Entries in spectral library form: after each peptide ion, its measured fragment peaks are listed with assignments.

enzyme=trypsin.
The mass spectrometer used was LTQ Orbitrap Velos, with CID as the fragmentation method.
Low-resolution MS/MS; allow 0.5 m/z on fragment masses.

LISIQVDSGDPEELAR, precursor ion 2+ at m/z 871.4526
457.27: 11.9
484.33: 16.5
490.35: 18.1
620.21: 10.5
658.36: 13.7 [y12++]
670.42: 35.8
677.02: 82.7
690.49: 14.9
696.30: 18.7 [y6-H2O]
705.57: 14.3
712.57: 35.7
714.44: 92.6 [y6]
715.41: 27.1 [y6 13C]
744.55: 37.5
749.64: 10.7
758.43: 23.7 [y14++]
769.47: 19.8 [b7]
777.77: 17.0
778.58: 11.5
783.55: 10.9
795.38: 23.0
829.42: 24.1 [y7]
838.16: 11.6
843.69: 14.3
844.38: 14.8
849.70: 14.8
852.67: 28.6
853.54: 54.5
854.47: 35.4
856.76: 11.9
858.79: 21.8
859.89: 12.6
861.76: 82.0
862.65: 67.0
886.44: 28.6 [y8]
917.67: 14.2
918.70: 15.1
948.70: 10.7
973.62: 30.2 [y9]
988.61: 12.0
999.51: 45.6
1027.52: 100.0
1028.51: 91.0
1029.58: 18.2
1034.34: 14.1
1073.62: 55.6
1075.75: 27.9
1076.78: 27.7
1088.61: 96.6 [y10]
1126.63: 19.6
1187.58: 57.4 [y11]
1188.56: 19.0 [y11 13C]
1222.71: 10.8
1223.79: 19.8
1259.76: 32.9
1315.64: 34.2 [y12]
1316.71: 13.3 [y12 13C]
1352.79: 73.2
1353.67: 51.0
1354.70: 20.3
1369.63: 10.5
1515.83: 11.7 [y14]
1567.76: 17.4 [b15]
1568.87: 19.3 [b15 13C]
Est. probability: 0.99

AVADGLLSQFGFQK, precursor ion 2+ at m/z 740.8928
357.28: 8.9 [b4]
479.40: 21.0 [y4]
527.42: 11.2 [b6]
537.71: 10.7
546.49: 12.9
547.33: 15.0
621.83: 9.1
625.83: 15.4
626.53: 18.6 [y5]
628.56: 9.1
640.33: 26.3 [b7]
641.47: 14.0 [b7 13C]
648.12: 9.7
656.03: 30.2 [y12++]
660.47: 13.1
664.76: 16.1
666.74: 16.1
667.41: 9.7
672.81: 12.1
676.74: 10.3
677.47: 9.2
678.64: 9.3
681.43: 15.5
686.51: 10.5
687.82: 11.2
695.53: 12.0
697.47: 19.0
699.71: 16.2
700.94: 10.7
705.28: 14.6
709.64: 13.0
710.67: 11.9
711.63: 36.1
712.51: 12.2
713.13: 17.6
716.09: 9.5
719.76: 13.7
722.42: 44.4
723.37: 100.0
724.43: 20.1
726.00: 10.1
727.44: 8.8 [b8]
729.05: 35.9
729.98: 21.1
731.58: 68.5 [p-H2O++]
732.57: 14.3
766.65: 9.4
802.44: 10.3
820.13: 13.7
825.69: 14.1
841.43: 41.9 [y7]
842.46: 24.2 [y7 13C]
845.49: 8.9
848.92: 12.2
855.56: 17.7 [b9]
885.61: 11.8
916.30: 9.0
954.67: 40.5 [y8]
955.52: 14.8 [y8 13C]
1002.74: 21.6 [b10]
1003.83: 9.6 [b10 13C]
1059.73: 14.8 [b11]
1075.15: 9.9
1334.91: 12.0 [b13]
Est. probability: 0.99

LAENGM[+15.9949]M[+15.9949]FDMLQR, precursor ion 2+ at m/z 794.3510
303.06: 14.7 [y2]
416.21: 34.6 [y3]
417.28: 8.3 [y3 13C]
458.20: 10.2
530.35: 8.0 [y4-NH3]
538.30: 6.9
547.33: 37.9 [y4]
548.43: 13.5 [y4 13C]
573.34: 8.3
637.94: 21.0 [y10++]
652.68: 6.9
662.13: 47.7
663.33: 18.9
684.57: 16.0
685.47: 10.7
687.03: 21.3
693.49: 30.2 [y11-H2O++]
694.41: 15.5
702.50: 38.4 [y11++]
721.60: 26.9
722.37: 7.2
729.33: 8.4
730.50: 9.6
733.09: 22.8
737.59: 12.5
738.57: 10.7
740.16: 9.3
753.72: 33.0
754.46: 33.9
762.25: 68.7
763.04: 68.1
767.60: 8.3
772.64: 8.8
776.50: 36.8
777.50: 43.3
785.53: 100.0 [p-H2O++]
786.41: 19.2
809.42: 23.7 [y6]
810.49: 8.8 [y6 13C]
845.61: 32.6
926.87: 30.7
927.57: 22.4
956.46: 27.8 [y7]
957.57: 9.6 [y7 13C]
961.66: 10.3
983.73: 21.3
1024.36: 7.4 [b9-NH3]
1041.47: 17.6 [b9]
1042.41: 8.6 [b9 13C]
1051.41: 9.2
1103.52: 8.8 [y8]
1130.70: 13.0
1131.60: 11.8
1132.65: 7.8
1155.49: 14.3 [b10-NH3]
1160.54: 23.7 [y9]
1161.60: 12.2 [y9 13C]
1172.34: 7.9 [b10]
1268.58: 7.3 [b11-NH3]
1274.51: 14.9 [y10]
1275.53: 10.9 [y10 13C]
1285.64: 9.5 [b11]
1413.57: 11.7 [b12]
1414.68: 9.5 [b12 13C]
Est. probability: 0.99

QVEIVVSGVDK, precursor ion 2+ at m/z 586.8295
185.14: 2.6
213.12: 3.2
327.20: 2.8
328.26: 2.0
340.17: 2.2 [b3-NH3]
357.30: 1.2
418.28: 2.7 [y4]
420.30: 2.6
425.25: 3.3
427.38: 1.6
453.26: 5.5 [b4-NH3]
462.30: 1.5
470.32: 1.2
472.12: 2.7
480.31: 3.3
490.27: 2.8
505.30: 8.3 [y5]
528.29: 1.8
529.40: 1.2
551.36: 5.5 [b5-H2O]
552.36: 8.3 [b5-NH3]
568.61: 4.1
569.42: 4.0 [b5]
574.76: 1.0
577.88: 100.0 [p-H2O++]
578.92: 1.0
604.38: 12.3 [y6]
621.31: 1.8
643.44: 1.4
644.43: 2.5
651.41: 4.3 [b6-NH3]
682.44: 7.9
683.44: 1.8
695.46: 1.6
703.47: 16.7 [y7]
704.45: 1.0 [y7 13C]
744.51: 1.9
745.51: 3.6
752.33: 2.1
816.57: 3.0 [y8]
844.63: 3.3
845.52: 5.6
846.51: 2.6
853.51: 1.1
943.66: 1.5
945.64: 6.4 [y9]
959.48: 28.7
960.50: 14.3
961.46: 1.1
Est. probability: 0.99